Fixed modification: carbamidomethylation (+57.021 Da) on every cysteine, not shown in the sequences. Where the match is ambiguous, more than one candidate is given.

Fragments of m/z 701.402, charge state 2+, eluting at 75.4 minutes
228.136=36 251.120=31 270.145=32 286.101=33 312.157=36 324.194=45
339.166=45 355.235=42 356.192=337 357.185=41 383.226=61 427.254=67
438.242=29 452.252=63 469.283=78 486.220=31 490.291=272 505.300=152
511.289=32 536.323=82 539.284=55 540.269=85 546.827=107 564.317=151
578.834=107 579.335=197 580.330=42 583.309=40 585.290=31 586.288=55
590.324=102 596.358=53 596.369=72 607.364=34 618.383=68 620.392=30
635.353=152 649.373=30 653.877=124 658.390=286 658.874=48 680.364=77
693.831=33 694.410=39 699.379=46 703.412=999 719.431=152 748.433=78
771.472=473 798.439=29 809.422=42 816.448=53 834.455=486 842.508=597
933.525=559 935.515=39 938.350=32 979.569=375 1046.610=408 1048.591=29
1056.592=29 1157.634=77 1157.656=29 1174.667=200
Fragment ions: 228.136: b2; 339.166: b3-17; 355.235: int LQL; 356.192: b3; 452.252: b4-17; 469.283: b4; 505.300: y5; 578.834: y11-18(2+); 618.383: y6; 719.431: y7; 816.448: y8-18; 834.455: y8; 933.525: y9; 1046.610: y10; 1157.634: y11-17; 1174.667: y11
Candidates, best first:
1. NLQLVDTLSSIAK (99%)
Mods: none | Formula: C61H108N16O21 | Calculated mass: 1400.7875 Da | Share of listed intensity explained: 35% | Cleavages seen: 7 of 12 | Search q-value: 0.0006 | Residues whose order the peaks leave open: N1-L2, S9-K13

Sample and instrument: In terms of species, the sample is from Adineta vaga. Sample conditions: material: whole animal soluble protein extract. Peptides were generated by digestion with trypsin. MS used: timsTOF Pro.